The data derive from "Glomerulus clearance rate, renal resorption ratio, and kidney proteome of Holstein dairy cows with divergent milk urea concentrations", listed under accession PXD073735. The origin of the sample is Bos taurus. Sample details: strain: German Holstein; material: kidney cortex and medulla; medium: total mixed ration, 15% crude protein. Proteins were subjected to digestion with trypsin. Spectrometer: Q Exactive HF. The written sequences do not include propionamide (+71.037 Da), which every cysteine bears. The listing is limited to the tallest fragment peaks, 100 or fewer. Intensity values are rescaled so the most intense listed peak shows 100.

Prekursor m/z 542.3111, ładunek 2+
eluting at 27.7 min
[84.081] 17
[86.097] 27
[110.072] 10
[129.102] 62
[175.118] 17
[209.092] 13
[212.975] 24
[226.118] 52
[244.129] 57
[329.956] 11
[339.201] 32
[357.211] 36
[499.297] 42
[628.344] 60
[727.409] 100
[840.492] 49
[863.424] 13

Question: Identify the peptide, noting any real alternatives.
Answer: DKIVEGGPLR
ID confidence: very high, 99%

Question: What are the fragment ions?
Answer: y1 (175.118); y5 (499.297); y6 (628.344); y7 (727.409); y8 (840.492); b2 (244.129); b3 (357.211); b2-H2O (226.118); b3-H2O (339.201); K-NH3 immonium (84.081); L/I immonium (86.097)

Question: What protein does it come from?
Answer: Allergen Bos d 2 (Q28133), residues 43 to 52 (not unique: other genes encoding it, 1).

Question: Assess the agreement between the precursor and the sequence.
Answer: Theoretical m/z 542.3115; mass error -0.7 ppm.

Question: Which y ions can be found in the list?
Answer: y1, y5, y6, y7 and y8.

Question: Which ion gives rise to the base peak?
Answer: m/z 727.409 is assigned as y7, that is, the last 7 residues (VEGGPLR), charge 1+.